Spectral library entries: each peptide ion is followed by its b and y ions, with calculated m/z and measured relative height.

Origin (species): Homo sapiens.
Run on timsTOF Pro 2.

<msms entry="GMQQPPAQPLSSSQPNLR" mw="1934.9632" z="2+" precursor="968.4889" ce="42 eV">
<mz>542.24 714.39 838.39 499.30 1098.59 445.19 888.45 710.33 1437.68 1491.79 801.42 935.44 317.13</mz>
<intensity>100 65 56 55 53 47 41 39 29 29 28 28 11</intensity>
<assignment>"b5" "y6" "b8" "y4" "y10" "b4" "y8" "b7" "b14" "y14" "y7" "b9" "b3"</assignment>
</msms>

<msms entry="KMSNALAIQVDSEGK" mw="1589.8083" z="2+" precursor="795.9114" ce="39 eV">
<mz>875.45 535.24 645.34 1059.57 716.38 420.21 532.25 946.48 829.46 762.36</mz>
<intensity>100 91 89 85 80 74 74 73 65 53</intensity>
<assignment>"y8" "y5" "b6" "y10" "b7" "y4" "b5" "y9" "b8" "y7"</assignment>
</msms>

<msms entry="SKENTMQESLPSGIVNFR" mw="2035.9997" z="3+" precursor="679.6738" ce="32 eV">
<mz>445.25 889.49 346.16 792.44 474.71 535.30 560.27 705.40 1148.53 1035.44 518.22 410.19 691.31 948.41 436.23 648.38 322.19 1089.61 459.22 819.37</mz>
<intensity>100 48 35 33 32 31 30 29 29 27 26 26 25 24 22 21 20 17 16 16</intensity>
<assignment>"y8++" "y8" "b6++" "y7" "b8++" "y4" "b5" "y6" "b10" "b9" "b9++" "b7++" "b6" "b8" "y3" "y5" "y2" "y10" "b4" "b7"</assignment>
</msms>

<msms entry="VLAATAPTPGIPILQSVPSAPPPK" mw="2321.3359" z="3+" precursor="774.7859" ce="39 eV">
<mz>665.89 624.37 284.20 1330.77 438.27 992.58 693.39 341.22</mz>
<intensity>100 70 52 48 42 33 11 5</intensity>
<assignment>"y13++" "b7" "b3" "y13" "y4" "b11" "y7" "y3"</assignment>
</msms>

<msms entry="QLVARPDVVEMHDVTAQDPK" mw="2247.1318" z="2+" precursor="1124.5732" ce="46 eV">
<mz>487.25 780.44 1010.49 758.40 1468.71</mz>
<intensity>100 62 52 46 40</intensity>
<assignment>"y4" "b7" "y9" "y7" "y13"</assignment>
</msms>

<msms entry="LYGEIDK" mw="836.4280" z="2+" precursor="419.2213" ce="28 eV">
<mz>561.29 375.22 277.15 724.35 504.27 576.30</mz>
<intensity>100 10 8 6 6 4</intensity>
<assignment>"y5" "y3" "b2" "y6" "y4" "b5"</assignment>
</msms>

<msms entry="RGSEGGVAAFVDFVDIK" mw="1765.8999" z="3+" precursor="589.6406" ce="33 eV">
<mz>643.32 714.35 785.39 301.16 418.23 487.23 322.16 544.25 260.20 375.22 733.88 491.77 621.36 516.27 736.39 835.46 932.46 1053.56 1124.60 430.20 982.52</mz>
<intensity>100 77 66 48 48 47 46 46 38 37 36 34 28 25 23 22 22 22 21 12 5</intensity>
<assignment>"b7" "b8" "b9" "b3" "y7++" "b5" "b7++" "b6" "y2" "y3" "y14++" "y8++" "y5" "b11++" "y6" "y7" "b10" "y9" "y10" "b4" "y8"</assignment>
</msms>

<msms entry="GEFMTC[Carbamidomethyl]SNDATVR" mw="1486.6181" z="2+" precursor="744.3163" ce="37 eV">
<mz>1023.45 334.14 762.37 446.27 561.30 675.34 465.18 922.40 1154.49 375.24 566.23</mz>
<intensity>100 96 94 88 83 75 60 58 55 54 27</intensity>
<assignment>"y9" "b3" "y7" "y4" "y5" "y6" "b4" "y8" "y10" "y3" "b5"</assignment>
</msms>